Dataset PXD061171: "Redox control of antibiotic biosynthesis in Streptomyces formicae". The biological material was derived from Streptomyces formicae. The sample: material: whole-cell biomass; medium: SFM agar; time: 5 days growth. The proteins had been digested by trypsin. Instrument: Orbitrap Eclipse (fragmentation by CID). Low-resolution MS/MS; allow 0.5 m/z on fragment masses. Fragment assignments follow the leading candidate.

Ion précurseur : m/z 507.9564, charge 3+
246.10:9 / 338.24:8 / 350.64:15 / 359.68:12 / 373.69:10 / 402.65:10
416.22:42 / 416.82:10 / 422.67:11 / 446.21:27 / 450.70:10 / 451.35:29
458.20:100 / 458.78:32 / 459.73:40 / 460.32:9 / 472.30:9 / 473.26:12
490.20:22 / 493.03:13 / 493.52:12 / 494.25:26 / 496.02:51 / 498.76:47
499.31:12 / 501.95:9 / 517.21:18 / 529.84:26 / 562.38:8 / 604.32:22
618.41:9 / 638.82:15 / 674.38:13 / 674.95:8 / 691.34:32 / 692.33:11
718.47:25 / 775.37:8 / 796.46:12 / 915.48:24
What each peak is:
246.10	y(2)
446.21	y(4)
604.32	y(6)
691.34	y(7)
402.65	y(8) 2+
718.47	b(5)
416.22	b(6) 2+
459.73	b(7) 2+
638.82	b(11) 2+
674.38	b(12) 2+
499.31	y(5)-H2O
494.25	b(8)-H2O 2+
529.84	b(9)-H2O 2+
517.21	y(5) or y(11) 2+
501.95	precursor-H2O 3+
692.33	y(7) M+1
Candidate: (tmtpro)-ALASAISSAEAAR
Estimated confidence: very high
Molecular formula: C58[13C]7H113N17[15N]2O22
Calculated mass: 1520.8483 Da
Precursor error: -0.6 ppm
Cleavages seen: 6 of 12
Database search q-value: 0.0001
Neutral mass: 1520.847 Da